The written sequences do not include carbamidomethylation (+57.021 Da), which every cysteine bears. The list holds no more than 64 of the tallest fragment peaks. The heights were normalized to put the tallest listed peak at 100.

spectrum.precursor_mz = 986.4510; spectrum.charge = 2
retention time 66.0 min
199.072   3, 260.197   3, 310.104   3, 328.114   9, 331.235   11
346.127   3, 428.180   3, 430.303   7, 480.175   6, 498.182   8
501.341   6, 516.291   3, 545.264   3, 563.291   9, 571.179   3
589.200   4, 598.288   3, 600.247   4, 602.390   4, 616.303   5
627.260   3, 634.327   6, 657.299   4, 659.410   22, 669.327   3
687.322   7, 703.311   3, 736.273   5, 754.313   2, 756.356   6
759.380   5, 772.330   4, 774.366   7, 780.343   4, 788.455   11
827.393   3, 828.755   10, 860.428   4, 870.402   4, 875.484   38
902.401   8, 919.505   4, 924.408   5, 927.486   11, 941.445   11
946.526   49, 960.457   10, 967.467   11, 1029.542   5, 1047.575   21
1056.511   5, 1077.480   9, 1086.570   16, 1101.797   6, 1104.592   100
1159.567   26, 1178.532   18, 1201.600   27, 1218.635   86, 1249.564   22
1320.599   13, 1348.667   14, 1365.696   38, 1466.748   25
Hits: {"ESECTFNGTASEGTAVALK": "99%"}
Mods: only the fixed ones
Theoretical neutral mass: 1970.8891 Da
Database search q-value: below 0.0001
Source protein: SAG-related sequence SRS40D (TGRH88_044420, A0A7J6K1T8)
Organism: Toxoplasma gondii
Observed mass: 1970.887 Da
Explained peaks:
260.197	y2+
331.235	y3+
430.303	y4+
501.341	y5+
602.390	y6+
659.410	y7+
788.455	y8+
875.484	y9+
946.526	y10+
1047.575	y11+
1104.592	y12+
1218.635	y13+
1365.696	y14+
1466.748	y15+
346.127	b3+
1086.570	y12-H2O+
1201.600	y13-NH3+
1348.667	y14-NH3+
199.072	b2-H2O+
328.114	b3-H2O+
589.200	b5-H2O+

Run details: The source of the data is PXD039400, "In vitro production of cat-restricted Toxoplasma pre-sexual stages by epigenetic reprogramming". Species in the dataset: Homo sapiens and Toxoplasma gondii RH. For digestion, trypsin was used. Note that the instrument was Q Exactive HF.